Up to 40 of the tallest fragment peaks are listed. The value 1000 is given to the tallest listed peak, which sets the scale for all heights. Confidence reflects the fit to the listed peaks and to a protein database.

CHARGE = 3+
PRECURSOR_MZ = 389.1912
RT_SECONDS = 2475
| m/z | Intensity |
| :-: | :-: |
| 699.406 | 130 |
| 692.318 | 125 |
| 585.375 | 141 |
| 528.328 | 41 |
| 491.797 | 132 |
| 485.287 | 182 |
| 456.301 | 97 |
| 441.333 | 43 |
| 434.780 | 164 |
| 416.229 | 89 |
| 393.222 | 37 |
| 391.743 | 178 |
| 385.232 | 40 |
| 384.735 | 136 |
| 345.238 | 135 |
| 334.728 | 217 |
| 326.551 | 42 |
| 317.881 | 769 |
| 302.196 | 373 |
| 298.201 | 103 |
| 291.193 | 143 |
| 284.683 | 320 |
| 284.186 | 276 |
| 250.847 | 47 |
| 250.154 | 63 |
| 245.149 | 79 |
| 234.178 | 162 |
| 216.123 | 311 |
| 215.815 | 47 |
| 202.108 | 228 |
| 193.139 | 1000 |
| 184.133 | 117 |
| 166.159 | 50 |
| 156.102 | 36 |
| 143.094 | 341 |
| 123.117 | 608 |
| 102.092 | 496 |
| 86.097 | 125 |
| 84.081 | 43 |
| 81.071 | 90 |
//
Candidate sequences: {"GC(+57.02)AFVTFAHR": 0.60}
Neutral mass: 1164.552 Da
Ion assignments: nothing assigned

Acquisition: The origin of the sample is Ectocarpus siliculosus. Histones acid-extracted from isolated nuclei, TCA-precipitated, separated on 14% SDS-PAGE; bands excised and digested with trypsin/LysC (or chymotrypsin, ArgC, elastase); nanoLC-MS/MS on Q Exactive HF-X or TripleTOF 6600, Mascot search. Sample conditions: strain: Ec32; material: histones from isolated nuclei; extract: acid-extracted histones, SDS-PAGE gel band, protease digest. Proteins were proteolysed with trypsin. The instrument was Q Exactive HF-X, and the fragmentation method was HCD.